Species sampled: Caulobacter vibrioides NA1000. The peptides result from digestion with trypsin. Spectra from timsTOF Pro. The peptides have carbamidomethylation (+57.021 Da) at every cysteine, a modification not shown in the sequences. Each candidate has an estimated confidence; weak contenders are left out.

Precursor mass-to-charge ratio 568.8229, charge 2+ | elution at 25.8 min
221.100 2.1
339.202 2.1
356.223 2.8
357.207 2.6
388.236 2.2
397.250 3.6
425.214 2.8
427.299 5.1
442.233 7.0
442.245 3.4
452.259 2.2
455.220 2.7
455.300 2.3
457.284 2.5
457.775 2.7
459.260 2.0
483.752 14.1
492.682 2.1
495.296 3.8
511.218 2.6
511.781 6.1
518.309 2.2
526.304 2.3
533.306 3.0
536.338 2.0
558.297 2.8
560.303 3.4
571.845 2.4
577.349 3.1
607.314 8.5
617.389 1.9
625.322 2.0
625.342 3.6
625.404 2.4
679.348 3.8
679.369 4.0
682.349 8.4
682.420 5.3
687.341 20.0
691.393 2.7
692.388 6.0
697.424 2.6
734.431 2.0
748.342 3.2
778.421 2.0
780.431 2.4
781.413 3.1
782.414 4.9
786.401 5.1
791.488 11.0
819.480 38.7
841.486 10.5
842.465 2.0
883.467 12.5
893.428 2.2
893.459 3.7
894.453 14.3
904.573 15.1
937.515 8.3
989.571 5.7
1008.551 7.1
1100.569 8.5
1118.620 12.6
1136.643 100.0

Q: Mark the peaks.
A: b4-NH3 = 339.202 | b4 = 356.223 | a5 = 427.299 | y4 = 455.220 | b5 = 455.300 | b10-H2O^2 = 457.775 | b11^2 = 495.296 | p-NH3^2 = 560.303 | y6-H2O = 607.314 | y6 = 625.322 | b7 = 625.404 | y7 = 682.349 | b8 = 682.420 | y8 = 781.413 | a9 = 791.488 | b9 = 819.480 | y10 = 937.515 | b11 = 989.571 | y11 = 1008.551 | p = 1136.643

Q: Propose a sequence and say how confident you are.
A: KAGVVGLGHIGE
Estimated confidence: 99%
Close rivals: none close